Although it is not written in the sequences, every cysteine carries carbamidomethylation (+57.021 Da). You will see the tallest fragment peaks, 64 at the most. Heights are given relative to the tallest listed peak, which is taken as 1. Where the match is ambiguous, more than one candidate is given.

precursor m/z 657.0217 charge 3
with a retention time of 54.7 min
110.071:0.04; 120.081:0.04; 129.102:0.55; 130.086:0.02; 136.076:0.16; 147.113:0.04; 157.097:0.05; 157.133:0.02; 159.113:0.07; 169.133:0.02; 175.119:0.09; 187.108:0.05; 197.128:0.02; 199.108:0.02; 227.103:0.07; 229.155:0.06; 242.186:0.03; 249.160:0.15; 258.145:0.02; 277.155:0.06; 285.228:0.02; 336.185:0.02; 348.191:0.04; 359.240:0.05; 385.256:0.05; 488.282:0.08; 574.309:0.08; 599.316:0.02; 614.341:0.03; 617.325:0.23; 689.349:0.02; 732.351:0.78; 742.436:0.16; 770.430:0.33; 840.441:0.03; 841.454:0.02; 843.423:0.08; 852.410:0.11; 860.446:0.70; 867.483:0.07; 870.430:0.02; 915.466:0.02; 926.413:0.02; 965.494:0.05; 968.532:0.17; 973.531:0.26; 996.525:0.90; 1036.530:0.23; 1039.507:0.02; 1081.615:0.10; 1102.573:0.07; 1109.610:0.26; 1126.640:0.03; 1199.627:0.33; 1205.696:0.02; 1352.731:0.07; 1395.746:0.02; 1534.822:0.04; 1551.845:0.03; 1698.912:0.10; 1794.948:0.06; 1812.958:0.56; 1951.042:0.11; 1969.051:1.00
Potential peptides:
1) GVNFRPVPEIKDEELAR [99%]
Theoretical neutral mass: 1968.0429 Da | Precursor mass error: +0.2 ppm | Share of listed intensity explained: 83% | Measured neutral mass: 1968.043 Da | Cleavage: one end was not made by the enzyme
Peak labels: 120.08 Imm-F | 129.10 a2 | 157.10 b2 | 169.13 internal-PV-CO | 175.12 y1 | 197.13 internal-PV | 199.11 internal-PE-CO | 227.10 internal-PE | 242.19 internal-IK | 336.19 b6++ | 359.24 y3 | 488.28 y4 | 574.31 b5 | 599.32 y5-H2O | 617.33 y5 | 732.35 y6 | 742.44 a7 | 770.43 b7 | 841.45 y14-NH3++ | 843.42 y7-NH3 | 860.45 y7 | 867.48 b8 | 968.53 a9 | 973.53 y8 | 996.53 b9 | 1081.62 a10 | 1102.57 y9 | 1109.61 b10 | 1199.63 y10 | 1352.73 b12 | 1395.75 y12 | 1534.82 y13-NH3 | 1551.85 y13 | 1698.91 y14 | 1794.95 b16 | 1812.96 y15 | 1969.05 precursor

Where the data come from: Digestion was done with trypsin. Instrument = Orbitrap Exploris 480.